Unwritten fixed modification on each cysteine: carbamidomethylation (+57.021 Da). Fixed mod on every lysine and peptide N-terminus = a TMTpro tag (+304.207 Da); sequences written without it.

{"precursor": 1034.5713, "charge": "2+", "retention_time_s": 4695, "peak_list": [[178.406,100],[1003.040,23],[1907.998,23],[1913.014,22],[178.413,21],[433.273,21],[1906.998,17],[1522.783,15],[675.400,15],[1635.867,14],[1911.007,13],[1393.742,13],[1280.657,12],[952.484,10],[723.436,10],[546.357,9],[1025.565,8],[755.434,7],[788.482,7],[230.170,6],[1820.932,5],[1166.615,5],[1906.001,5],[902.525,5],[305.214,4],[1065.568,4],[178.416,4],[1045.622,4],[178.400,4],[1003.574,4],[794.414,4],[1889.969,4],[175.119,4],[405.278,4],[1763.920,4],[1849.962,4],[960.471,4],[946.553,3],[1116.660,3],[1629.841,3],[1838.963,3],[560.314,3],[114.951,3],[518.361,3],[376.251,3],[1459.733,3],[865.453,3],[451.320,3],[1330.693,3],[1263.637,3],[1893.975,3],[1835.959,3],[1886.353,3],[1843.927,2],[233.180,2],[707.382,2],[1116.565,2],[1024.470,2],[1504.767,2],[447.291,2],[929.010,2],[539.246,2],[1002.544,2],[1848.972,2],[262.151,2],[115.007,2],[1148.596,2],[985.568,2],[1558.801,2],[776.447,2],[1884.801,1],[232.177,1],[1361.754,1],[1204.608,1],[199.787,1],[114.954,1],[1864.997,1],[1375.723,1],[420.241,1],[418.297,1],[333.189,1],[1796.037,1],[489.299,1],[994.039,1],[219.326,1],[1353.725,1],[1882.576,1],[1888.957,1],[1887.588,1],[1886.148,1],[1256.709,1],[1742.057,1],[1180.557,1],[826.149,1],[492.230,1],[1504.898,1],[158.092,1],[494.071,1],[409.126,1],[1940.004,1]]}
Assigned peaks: [(175.119, "y1+ +R"), (262.151, "y2+ +S"), (333.189, "y3+ +A"), (560.314, "y6+ +GGL"), (707.382, "y7+ +F"), (794.414, "y8+ +S"), (865.453, "y9+ +A"), (952.484, "y10+ +S"), (1065.568, "y11+ +I"), (1166.615, "y12+ +T"), (1280.657, "y13+ +N"), (1393.742, "y14+ +I"), (1522.783, "y15+ +E"), (1635.867, "y16+ +I"), (433.273, "b1+ +Q"), (546.357, "b2+ +I"), (675.400, "b3+ +E"), (788.482, "b4+ +I"), (902.525, "b5+ +N"), (1003.574, "b6+ +T"), (1116.660, "b7+ +I"), (1361.754, "b10+ +SAS"), (158.092, "y1-NH3+"), (1148.596, "y12-H2O+"), (1263.637, "y13-NH3+"), (1375.723, "y14-H2O+"), (1504.767, "y15-H2O+"), (985.568, "b6-H2O+"), (1256.709, "b9-H2O+"), (405.278, "a1+"), (518.361, "a2+"), (1025.565, "precursor-H2O++"), (305.214, "whole tag")]
Assignment: QIEINTISASFGGLASR (confidence 0.99)
PTMs: only the fixed ones; Precursor mass error: -0.2 ppm; Explained intensity: 34%; Bond coverage: 14 of 16; Taxon: Homo sapiens

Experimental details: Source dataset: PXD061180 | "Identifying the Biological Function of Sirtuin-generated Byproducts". Origin (species): Homo sapiens. The proteins had been digested by trypsin. Recorded with HCD fragmentation (instrument: Orbitrap Fusion Lumos).